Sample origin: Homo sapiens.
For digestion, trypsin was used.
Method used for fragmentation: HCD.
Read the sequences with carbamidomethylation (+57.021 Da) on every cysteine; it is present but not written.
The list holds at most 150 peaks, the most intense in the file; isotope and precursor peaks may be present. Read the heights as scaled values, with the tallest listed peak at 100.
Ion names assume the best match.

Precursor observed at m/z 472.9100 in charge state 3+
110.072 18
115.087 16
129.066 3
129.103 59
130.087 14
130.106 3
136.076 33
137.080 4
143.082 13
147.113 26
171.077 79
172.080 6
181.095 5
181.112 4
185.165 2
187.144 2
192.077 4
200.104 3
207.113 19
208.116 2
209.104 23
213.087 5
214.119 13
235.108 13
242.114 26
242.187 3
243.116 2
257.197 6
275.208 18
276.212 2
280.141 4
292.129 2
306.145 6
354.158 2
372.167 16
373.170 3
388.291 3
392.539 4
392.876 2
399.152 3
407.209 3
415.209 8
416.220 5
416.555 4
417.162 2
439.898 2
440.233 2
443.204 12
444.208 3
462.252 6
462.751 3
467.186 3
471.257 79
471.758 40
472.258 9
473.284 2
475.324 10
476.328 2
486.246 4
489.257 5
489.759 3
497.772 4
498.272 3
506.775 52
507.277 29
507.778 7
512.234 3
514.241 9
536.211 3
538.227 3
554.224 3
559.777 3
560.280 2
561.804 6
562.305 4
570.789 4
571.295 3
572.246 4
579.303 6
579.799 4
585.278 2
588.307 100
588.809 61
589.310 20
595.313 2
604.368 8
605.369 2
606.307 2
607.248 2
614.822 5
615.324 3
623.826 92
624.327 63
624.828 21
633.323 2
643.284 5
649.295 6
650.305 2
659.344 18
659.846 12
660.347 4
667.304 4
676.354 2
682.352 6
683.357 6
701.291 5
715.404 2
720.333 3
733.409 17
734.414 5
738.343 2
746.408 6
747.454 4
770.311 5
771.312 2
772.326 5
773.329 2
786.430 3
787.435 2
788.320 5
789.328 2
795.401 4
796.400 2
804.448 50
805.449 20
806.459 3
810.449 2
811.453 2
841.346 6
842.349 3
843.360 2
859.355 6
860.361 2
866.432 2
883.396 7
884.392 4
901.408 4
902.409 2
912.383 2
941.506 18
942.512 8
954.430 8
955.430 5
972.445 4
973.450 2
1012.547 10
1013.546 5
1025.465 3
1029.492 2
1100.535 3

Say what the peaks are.
110.072 = imm H; 129.103 = y1-H2O; 130.087 = y1-NH3; 130.106 = y1-H2O 13C; 136.076 = imm Y; 137.080 = imm Y 13C; 143.082 = a2; 147.113 = y1; 171.077 = b2; 172.080 = b2 13C; 207.113 = AY-CO internal; 208.116 = AY-CO internal 13C; 209.104 = AH internal; 214.119 = a3; 235.108 = AY internal; 242.114 = b3; 242.187 = IK internal; 243.116 = b3 13C; 257.197 = y2-H2O; 275.208 = y2; 276.212 = y2 13C; 280.141 = AHA internal; 306.145 = AAY internal; 372.167 = YAH internal; 373.170 = YAH internal 13C; 388.291 = y3; 392.539 = y10+++; 392.876 = y10+++ 13C; 416.220 = y11+++; 416.555 = y11+++ 13C; 417.162 = AEES internal; 439.898 = y12+++; 440.233 = y12+++ 13C; 443.204 = AYAH internal; 444.208 = AYAH internal 13C; 462.252 = y8-H2O++; 462.751 = y8-H2O++ 13C; 467.186 = HAEE internal; 471.257 = y8++; 471.758 = y8++ 13C; 472.258 = y8++ 13C2; 475.324 = y4; 476.328 = y4 13C; 497.772 = y9-H2O++; 498.272 = y9-H2O++ 13C; 506.775 = y9++; 507.277 = y9++ 13C; 507.778 = y9++ 13C2; 579.303 = y10-H2O++; 588.307 = y10++; 588.809 = y10++ 13C; 589.310 = y10++ 13C2; 604.368 = y5; 605.369 = y5 13C; 614.822 = y11-H2O++; 615.324 = y11-H2O++ 13C; 623.826 = y11++; 624.327 = y11++ 13C; 624.828 = y11++ 13C2; 659.344 = y12++; 659.846 = y12++ 13C; 660.347 = y12++ 13C2; 715.404 = y6-H2O; 733.409 = y6; 734.414 = y6 13C; 786.430 = y7-H2O; 787.435 = y7-H2O 13C; 804.448 = y7; 805.449 = y7 13C; 806.459 = y7 13C2; 941.506 = y8; 942.512 = y8 13C; 1012.547 = y9; 1013.546 = y9 13C

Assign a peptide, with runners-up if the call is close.
#1 (ac)-GAAYAHAEESIKK 0.99